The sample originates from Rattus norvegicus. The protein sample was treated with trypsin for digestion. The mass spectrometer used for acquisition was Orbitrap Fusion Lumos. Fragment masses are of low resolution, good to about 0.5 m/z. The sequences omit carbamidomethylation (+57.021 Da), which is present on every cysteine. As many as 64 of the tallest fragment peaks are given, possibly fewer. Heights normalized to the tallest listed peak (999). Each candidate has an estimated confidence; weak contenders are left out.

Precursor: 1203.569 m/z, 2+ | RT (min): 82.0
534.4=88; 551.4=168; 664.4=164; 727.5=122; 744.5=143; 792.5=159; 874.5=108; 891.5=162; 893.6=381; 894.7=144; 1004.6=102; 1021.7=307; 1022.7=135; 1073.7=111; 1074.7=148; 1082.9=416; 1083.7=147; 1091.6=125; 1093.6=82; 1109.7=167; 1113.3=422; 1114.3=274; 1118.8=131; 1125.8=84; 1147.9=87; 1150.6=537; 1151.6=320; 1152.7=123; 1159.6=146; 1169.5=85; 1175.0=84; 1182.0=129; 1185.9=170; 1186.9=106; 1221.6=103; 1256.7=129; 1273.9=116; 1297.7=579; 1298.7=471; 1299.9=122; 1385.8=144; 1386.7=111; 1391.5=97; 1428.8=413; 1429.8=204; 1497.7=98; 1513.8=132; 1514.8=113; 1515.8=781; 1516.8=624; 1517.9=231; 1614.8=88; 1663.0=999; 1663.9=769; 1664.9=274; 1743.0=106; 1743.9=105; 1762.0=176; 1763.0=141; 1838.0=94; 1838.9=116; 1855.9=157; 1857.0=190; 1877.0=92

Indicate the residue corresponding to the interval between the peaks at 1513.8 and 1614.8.
The gap equals 101.0 and corresponds to threonine (T), which has a residue mass of 101.0.

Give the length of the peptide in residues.
Residues: 21.

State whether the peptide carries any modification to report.
No modifications to list.

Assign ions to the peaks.
mz,ion
551.4,y4
664.4,y5 +I
792.5,y6 +Q
893.6,y7 +T
1021.7,y8 +Q
1150.6,y9 +E
1297.7,y10 +F
1428.8,y11 +M
1515.8,y12 +S
1663.0,y13 +F
1762.0,y14 +V
1082.9,y19^2
744.5,b8
891.5,b9 +F
1109.7,b11 +SM
1256.7,b12 +F
1385.8,b13 +E
1513.8,b14 +Q
1614.8,b15 +T
1743.0,b16 +Q
1855.9,b17 +I
534.4,y4-NH3
1004.6,y8-NH3
727.5,b8-NH3
874.5,b9-NH3
1091.6,b11-H2O
1838.0,b17-H2O
1838.9,b17-NH3
894.7,y7 13C
1022.7,y8 13C
1151.6,y9 13C
1298.7,y10 13C
1386.7,b13 13C
1429.8,y11 13C
1514.8,b14 13C
1516.8,y12 13C
1663.9,y13 13C
1763.0,y14 13C
1857.0,b17 13C

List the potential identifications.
{"LEGGSSNVFSMFEQTQIQEFK": 0.99}